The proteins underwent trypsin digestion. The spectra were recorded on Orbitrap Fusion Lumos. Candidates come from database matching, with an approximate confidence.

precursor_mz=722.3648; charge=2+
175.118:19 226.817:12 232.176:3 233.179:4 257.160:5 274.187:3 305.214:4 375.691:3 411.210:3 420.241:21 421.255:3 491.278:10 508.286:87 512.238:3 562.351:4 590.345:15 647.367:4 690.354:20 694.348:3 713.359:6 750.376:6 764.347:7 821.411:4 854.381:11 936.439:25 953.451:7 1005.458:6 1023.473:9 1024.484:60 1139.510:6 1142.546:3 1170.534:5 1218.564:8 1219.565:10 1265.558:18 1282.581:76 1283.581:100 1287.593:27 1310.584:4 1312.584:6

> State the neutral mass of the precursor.
Using (m/z − 1.00728) × 2, the mass is 1442.715 Da.

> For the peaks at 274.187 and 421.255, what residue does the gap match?
Measured gap 147.068 versus residue mass 147.068: a match to phenylalanine (F).

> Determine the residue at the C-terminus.
Arginine, R.

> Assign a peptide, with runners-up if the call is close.
(tmtpro)-DAVGCADSFVR (confidence 99%)

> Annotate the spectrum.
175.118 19 y1
226.817 12 ?
232.176 3 ?
233.179 4 ?
257.160 5 y2-NH3
274.187 3 y2
305.214 4 tag ion
375.691 3 ?
411.210 3 ?
420.241 21 b1
421.255 3 y3
491.278 10 b2
508.286 87 y4
512.238 3 ?
562.351 4 a3
590.345 15 b3
647.367 4 b4
690.354 20 ?
694.348 3 y6
713.359 6 parent-H2O 2+
750.376 6 b5
764.347 7 ?
821.411 4 b6
854.381 11 y8
936.439 25 b7
953.451 7 y9
1005.458 6 b8-H2O
1023.473 9 b8
1024.484 60 y10
1139.510 6 ?
1142.546 3 a9
1170.534 5 b9
1218.564 8 ?
1219.565 10 ?
1265.558 18 ?
1282.581 76 ?
1283.581 100 ?
1287.593 27 ?
1310.584 4 ?
1312.584 6 ?

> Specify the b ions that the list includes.
b1, b2, b3, b4, b5, b6, b7, b8 and b9.

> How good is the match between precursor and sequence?
We calculate m/z 722.3647, so the error is +0.1 ppm.